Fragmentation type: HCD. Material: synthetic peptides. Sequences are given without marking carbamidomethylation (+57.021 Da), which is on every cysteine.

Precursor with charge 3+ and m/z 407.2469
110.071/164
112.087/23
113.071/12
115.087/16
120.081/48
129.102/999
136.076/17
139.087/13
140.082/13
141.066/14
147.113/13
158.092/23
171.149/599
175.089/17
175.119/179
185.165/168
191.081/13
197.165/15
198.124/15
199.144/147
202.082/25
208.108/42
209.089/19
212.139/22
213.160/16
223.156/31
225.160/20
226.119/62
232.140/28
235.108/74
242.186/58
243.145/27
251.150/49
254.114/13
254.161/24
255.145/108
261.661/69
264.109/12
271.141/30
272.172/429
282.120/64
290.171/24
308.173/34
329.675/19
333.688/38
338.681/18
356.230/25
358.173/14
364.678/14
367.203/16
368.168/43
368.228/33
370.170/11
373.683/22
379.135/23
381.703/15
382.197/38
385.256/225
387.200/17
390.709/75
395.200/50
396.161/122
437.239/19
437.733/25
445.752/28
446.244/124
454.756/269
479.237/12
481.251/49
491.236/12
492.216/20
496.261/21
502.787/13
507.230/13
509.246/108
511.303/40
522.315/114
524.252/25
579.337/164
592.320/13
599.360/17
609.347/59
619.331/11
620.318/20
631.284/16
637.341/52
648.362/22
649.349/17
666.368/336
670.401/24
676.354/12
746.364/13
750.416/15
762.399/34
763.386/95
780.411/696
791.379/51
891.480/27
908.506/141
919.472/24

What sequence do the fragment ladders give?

With m/z 407.2469 and charge 3+, the precursor has a neutral mass of 1218.719 Da.

Here is the y series, read from the C-terminus and starting from water plus a proton (19.018):
y1 175.119: +156.101 = R
y2 272.172: +97.053 = P
y3 385.256: +113.084 = L/I
y4 522.315: +137.059 = H
y5 579.337: +57.022 = G
y6 666.368: +87.031 = S
y7 780.411: +114.043 = N
y8 908.506: +128.095 = K
What remains between the final y ion and the whole peptide (MH+)? 311.22 = a gap of unknown composition

These steps get as far as (311.22 Da)KNSGHLPR, leaving the gaps open. I and L are not distinguished.

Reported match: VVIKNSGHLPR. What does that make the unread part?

311.22 = VVI (calculated 311.221)
Calculated mass 1218.720 Da; observed 1218.719 Da.

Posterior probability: 0.99
Assignments: 175.12 [y1 +R]; 272.17 [y2 +P]; 385.26 [y3 +L]; 522.32 [y4 +H]; 261.66 [y4 2+]; 579.34 [y5 +G]; 290.17 [y5 2+]; 666.37 [y6 +S]; 333.69 [y6 2+]; 780.41 [y7 +N]; 390.71 [y7 2+]; 908.51 [y8 +K]; 454.76 [y8 2+]; 511.30 [y9 2+ +I]; 199.14 [b2 +VV]; 158.09 [y1-NH3]; 254.16 [y2-H2O]; 255.15 [y2-NH3]; 368.23 [y3-NH3]; 648.36 [y6-H2O]; 762.40 [y7-H2O]; 763.39 [y7-NH3]; 381.70 [y7-H2O 2+]; 382.20 [y7-NH3 2+]; 891.48 [y8-NH3]; 445.75 [y8-H2O 2+]; 446.24 [y8-NH3 2+]; 502.79 [y9-NH3 2+]; 171.15 [a2]; 185.17 [internal VI-CO]; 202.08 [internal NS]; 213.16 [internal VI]; 223.16 [internal HL-CO]; 242.19 [internal IK]; 243.15 [internal KN]; 251.15 [internal HL]; 264.11 [internal SGH-H2O]; 282.12 [internal SGH]; 308.17 [internal GHL]; 356.23 [internal IKN]; 387.20 [internal KNSG]; 396.16 [internal NSGH]; 110.07 [H immonium]; 112.09 [R-NH3 immonium]